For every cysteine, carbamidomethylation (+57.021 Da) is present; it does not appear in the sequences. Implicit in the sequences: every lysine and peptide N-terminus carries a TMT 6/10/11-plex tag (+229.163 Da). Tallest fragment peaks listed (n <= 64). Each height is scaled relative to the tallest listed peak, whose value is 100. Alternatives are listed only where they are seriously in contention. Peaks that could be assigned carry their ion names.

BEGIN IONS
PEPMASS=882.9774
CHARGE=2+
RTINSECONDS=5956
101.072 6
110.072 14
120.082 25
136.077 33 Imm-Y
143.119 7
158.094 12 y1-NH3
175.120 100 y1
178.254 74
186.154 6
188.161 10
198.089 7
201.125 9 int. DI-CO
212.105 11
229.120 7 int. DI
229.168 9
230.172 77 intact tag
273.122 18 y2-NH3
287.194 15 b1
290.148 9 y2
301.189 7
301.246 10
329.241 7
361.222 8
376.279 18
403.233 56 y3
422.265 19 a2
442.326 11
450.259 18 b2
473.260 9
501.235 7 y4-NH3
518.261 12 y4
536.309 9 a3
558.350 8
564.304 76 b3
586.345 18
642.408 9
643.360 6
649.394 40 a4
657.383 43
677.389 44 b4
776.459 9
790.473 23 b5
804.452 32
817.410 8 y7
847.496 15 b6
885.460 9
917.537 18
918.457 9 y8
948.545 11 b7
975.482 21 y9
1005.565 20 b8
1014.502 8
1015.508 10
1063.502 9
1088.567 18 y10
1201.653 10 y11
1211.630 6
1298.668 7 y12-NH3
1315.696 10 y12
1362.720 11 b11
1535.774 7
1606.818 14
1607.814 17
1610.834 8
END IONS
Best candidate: GYNILGTGIEDIDR
Est. probability: 99%
Formula: C74[13C]4H126N19[15N]O26
Monoisotopic mass: 1763.9257 Da
Error: +8.3 ppm
Backbone bonds with an ion: 12 of 13
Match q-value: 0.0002
Protein match: Carbamoyl phosphate synthase large chain (carB, B8FT10)
Location: 656-669
Protein's organism: Desulfitobacterium hafniense
Further peaks fit a co-eluting peptide: EGGIAFIYGSQTIENQAQM(ox)VSR [z=3] - y3 361.222, b3 473.260, b4 586.345, b5 657.383, b6 804.452, b7 917.537

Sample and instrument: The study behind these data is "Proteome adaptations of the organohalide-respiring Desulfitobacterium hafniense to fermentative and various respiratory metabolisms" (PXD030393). Species sampled: Desulfitobacterium hafniense DCB-2. Digestion was done with trypsin. Spectra were recorded on Orbitrap Fusion Lumos using HCD fragmentation.